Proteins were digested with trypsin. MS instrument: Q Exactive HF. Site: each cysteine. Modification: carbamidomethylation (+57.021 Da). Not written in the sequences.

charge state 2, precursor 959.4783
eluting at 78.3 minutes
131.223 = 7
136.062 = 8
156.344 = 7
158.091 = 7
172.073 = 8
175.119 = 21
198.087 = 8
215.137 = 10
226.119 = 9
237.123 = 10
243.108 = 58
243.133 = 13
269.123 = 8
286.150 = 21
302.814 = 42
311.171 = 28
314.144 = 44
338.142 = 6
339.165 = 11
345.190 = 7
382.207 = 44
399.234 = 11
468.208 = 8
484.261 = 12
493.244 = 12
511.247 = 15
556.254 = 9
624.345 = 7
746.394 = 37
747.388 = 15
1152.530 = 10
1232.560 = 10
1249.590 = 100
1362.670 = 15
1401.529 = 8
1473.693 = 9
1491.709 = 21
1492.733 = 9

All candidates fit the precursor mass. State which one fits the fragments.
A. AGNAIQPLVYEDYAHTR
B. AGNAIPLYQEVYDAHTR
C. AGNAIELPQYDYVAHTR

Option C, AGNAIELPQYDYVAHTR. The number of matched b and y ions is 5 for A, 5 for B and 9 for C.

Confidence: 99%
Peak assignments: 175.119 (y(1)), 484.261 (y(4)), 746.394 (y(6)), 1152.530 (y(9)), 1249.590 (y(10)), 1362.670 (y(11)), 1491.709 (y(12)), 243.108 (b(3)), 314.144 (b(4)), 158.091 (y(1)-NH3), 1232.560 (y(10)-NH3), 1473.693 (y(12)-H2O), 286.150 (a(4)), 172.073 (GN internal), 215.137 (IE-CO internal), 226.119 (PQ internal), 243.133 (IE internal)